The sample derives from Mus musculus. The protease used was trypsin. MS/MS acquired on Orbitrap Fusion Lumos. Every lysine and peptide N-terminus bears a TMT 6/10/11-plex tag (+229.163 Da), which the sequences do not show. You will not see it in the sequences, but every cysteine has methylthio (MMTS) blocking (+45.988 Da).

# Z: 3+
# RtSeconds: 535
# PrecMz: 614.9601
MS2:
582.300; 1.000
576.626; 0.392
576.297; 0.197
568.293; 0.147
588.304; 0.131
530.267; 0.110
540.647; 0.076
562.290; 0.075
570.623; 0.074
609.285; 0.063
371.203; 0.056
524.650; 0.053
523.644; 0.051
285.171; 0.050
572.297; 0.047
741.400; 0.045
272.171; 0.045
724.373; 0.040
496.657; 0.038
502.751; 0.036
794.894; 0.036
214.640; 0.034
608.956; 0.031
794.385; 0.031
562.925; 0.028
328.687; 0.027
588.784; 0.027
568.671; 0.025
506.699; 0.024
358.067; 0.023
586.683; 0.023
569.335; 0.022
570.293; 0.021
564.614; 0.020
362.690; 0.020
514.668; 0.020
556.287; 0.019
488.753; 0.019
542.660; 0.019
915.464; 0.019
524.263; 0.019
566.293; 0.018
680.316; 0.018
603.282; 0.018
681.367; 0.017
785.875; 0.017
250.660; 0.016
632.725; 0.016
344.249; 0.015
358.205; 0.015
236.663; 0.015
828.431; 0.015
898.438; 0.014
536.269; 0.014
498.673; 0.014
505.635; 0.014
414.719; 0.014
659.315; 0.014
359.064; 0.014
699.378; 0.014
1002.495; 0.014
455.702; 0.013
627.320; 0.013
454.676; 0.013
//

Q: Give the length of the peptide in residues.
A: Residue count: 14.

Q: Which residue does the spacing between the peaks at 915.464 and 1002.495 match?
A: The peaks are 87.031 apart, matching serine (S) with residue mass 87.032.

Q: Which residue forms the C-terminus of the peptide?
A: Arginine, R.

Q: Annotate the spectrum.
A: 272.171 -> y2 | 214.640 -> y3++ | 741.400 -> y6 | 371.203 -> y6++ | 828.431 -> y7 | 414.719 -> y7++ | 915.464 -> y8 | 1002.495 -> y9 | 588.784 -> y11++ | 250.660 -> b2++ | 627.320 -> y5-NH3 | 724.373 -> y6-NH3 | 362.690 -> y6-NH3++ | 898.438 -> y8-NH3 | 680.316 -> y13-H3PO4++ | 569.335 -> b3-H3PO4 | 285.171 -> b3-H3PO4++ | 328.687 -> b4-H3PO4++ | 455.702 -> b6-H2O++ | 502.751 -> b8-H3PO4++ | 659.315 -> b11-H3PO4++ | 582.300 -> parent-H3PO4+++ | 608.956 -> parent-H2O+++ | 609.285 -> parent-NH3+++

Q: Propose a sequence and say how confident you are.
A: RNS(+79.97)SSSSSPSERPR (95%)

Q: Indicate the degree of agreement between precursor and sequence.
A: Computed m/z 614.9601, giving 0.0 ppm error.